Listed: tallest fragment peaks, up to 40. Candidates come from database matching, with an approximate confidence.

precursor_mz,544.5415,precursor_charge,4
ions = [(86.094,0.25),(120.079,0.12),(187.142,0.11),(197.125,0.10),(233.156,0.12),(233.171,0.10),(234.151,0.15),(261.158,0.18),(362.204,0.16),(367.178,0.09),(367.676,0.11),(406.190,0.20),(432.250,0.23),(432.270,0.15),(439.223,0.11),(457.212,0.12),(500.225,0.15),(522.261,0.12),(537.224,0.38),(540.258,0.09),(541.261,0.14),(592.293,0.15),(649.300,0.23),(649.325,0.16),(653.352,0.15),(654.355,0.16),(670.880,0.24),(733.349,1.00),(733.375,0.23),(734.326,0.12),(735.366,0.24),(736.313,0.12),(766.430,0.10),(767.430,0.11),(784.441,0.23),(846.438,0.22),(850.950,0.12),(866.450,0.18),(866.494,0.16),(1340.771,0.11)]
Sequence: LFTLPLLHYLEVSGC[+57.0215]GSLR
Chance of being right: 0.90
PTMs: carbamidomethylation on C15
Precursor error: -8.7 ppm
Explained intensity: 25%
Bonds covered: 7 of 18
Protein match: Leucine-rich repeat-containing protein 47 (LRRC47, Q8N1G4)
Protein's organism: Homo sapiens
Neutral mass: 2174.137 Da
Stretches of unproven order: L1-F2, P5-E11, V12-S13, G16-R19
Annotation: 86.09: imm(L/I), 120.08: imm(F), 261.16: b2, 362.20: b3, 432.25: y4, 592.29: y5, 649.30: y6, 670.88: b11 2+, 850.95: y15 2+, 1340.77: b11

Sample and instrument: Sample organism: Homo sapiens. Shotgun proteome profiling of a human induced pluripotent stem cell line using a long monolithic silica C18 column without prefractionation. Replicate injections were measured to build a protein database; no experimental comparison is designed. Sample details: material: induced pluripotent stem cells; strain: 32R1-P32. The peptides come from proteins digested with trypsin. Instrument = TripleTOF 5600.